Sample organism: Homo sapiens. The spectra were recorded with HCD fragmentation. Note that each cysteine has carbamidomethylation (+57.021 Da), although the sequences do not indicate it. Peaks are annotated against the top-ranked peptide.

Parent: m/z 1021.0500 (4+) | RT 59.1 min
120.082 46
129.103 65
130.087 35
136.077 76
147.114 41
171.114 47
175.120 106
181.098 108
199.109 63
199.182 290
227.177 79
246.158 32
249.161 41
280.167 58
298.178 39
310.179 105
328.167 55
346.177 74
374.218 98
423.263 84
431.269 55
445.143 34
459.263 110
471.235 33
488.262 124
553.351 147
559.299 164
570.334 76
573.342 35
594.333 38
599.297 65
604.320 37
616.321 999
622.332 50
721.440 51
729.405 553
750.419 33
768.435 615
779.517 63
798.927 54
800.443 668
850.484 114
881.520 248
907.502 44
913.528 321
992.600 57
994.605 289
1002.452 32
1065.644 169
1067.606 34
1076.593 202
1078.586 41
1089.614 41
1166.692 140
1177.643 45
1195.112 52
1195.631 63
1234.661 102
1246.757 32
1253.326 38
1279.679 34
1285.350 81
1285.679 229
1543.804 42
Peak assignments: {"616.32": "y7", "800.44": "y9", "729.41": "y8", "913.53": "y10", "199.18": "int LL-CO", "1076.59": "y11", "559.30": "y6", "553.35": "int PTVVR", "488.26": "y5", "181.10": "int PT-H2O", "175.12": "y1", "1234.66": "y13", "374.22": "y4", "227.18": "int LL", "136.08": "immonium Y", "599.30": "y7-NH3", "199.11": "int PT", "280.17": "int PLS-H2O", "171.11": "int GL", "120.08": "immonium F", "1177.64": "y12", "298.18": "int PLS", "471.24": "y5-NH3", "246.16": "y2"}
Peptide: EN[Deamidated]SVQPGKRPLSFLLPTVVRPAEGLCGTYLALGANGAAR
Posterior probability: 55%
Alternative assignments: ENSVQ[Deamidated]PGKRPLSFLLPTVVRPAEGLCGTYLALGANGAAR (30%)
The site of the modification is ambiguous.
Neutral mass: 4080.171 Da